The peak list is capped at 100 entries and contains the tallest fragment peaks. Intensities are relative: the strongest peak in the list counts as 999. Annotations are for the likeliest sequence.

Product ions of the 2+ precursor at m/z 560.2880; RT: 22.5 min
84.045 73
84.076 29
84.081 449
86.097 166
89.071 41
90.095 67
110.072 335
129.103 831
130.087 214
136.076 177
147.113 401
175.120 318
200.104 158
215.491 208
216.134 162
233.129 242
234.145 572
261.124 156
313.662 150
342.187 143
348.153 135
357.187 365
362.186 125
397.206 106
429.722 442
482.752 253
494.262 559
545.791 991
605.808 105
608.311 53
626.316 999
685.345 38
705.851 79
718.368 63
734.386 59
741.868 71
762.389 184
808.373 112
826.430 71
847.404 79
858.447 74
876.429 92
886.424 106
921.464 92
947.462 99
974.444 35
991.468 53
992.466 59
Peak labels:
y1 +K 147.113
y2 +S 234.145
y3 +Y 397.206
y4 +P 494.262
b3 +ANR 342.187
b5 +FH 626.316
b5^2 313.662
b6^2 +P 362.186
b7 +Y 886.424
y1-18 129.103
y1-17 130.087
y2-18 216.134
b5-18 608.311
internal PYS 348.153
immonium K-17 84.081
immonium H 110.072
immonium Y 136.076
Suggested sequence: ANRFHPYSK (0.98)
Modifications: none; Formula: C51H74N16O13; Monoisotopic mass: 1118.5621 Da; Intensity explained: 53%; Bond coverage: 5 of 8; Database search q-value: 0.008; Source protein: Myelin expression factor 2 (Myef2, Q8C854); Protein positions: 68-76; Protein's organism: Mus musculus; Neutral mass: 1118.561 Da; Stretches of unproven order: A1-R3, F4-H5

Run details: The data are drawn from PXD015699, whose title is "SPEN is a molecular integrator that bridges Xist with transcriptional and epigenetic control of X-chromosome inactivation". Sample: Mus musculus. Recorded for this sample: material: nuclear extract; extract: GFP-trap immunoprecipitate. The proteins were cleaved with trypsin. The instrument was Q Exactive HF-X, and the fragmentation method was HCD.